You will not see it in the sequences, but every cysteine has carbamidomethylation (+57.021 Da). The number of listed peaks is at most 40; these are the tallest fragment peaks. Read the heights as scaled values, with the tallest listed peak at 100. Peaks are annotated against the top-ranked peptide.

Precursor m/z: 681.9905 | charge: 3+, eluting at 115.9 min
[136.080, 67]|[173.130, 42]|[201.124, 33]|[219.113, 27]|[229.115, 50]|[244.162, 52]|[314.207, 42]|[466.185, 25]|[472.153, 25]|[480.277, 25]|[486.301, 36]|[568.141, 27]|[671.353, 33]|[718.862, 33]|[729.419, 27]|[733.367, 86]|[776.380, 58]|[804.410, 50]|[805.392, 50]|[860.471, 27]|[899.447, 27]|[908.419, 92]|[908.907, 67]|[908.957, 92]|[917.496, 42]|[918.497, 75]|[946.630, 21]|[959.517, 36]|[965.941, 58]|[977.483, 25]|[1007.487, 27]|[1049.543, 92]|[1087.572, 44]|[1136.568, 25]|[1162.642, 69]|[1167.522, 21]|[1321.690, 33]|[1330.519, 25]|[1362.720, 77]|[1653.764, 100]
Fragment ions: y2 +PK at 244.162, y4 +LE at 486.301, y6 +KD at 729.419, y7 +M at 860.471, y8 +V at 959.517, y9 +Q at 1087.572, y11 +AY at 1321.690, y12++ +D at 718.862, y13++ +D at 776.380, y15++ +YT at 908.419, y16++ +D at 965.941, b2 +LD at 229.115, b14-H2O at 1653.764, a2 at 201.124
Sequence: LDYTDDAYQVMKDLEPK
Estimated confidence: very strong
Other candidates: none
Modifications: none
Calculated mass: 2042.9507 Da
Explained intensity: 37%
Cleavages seen: 11 of 16
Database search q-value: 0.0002

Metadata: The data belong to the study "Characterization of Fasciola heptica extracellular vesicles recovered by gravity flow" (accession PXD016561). The analysed material came from Fasciola hepatica. Proteins were digested with trypsin.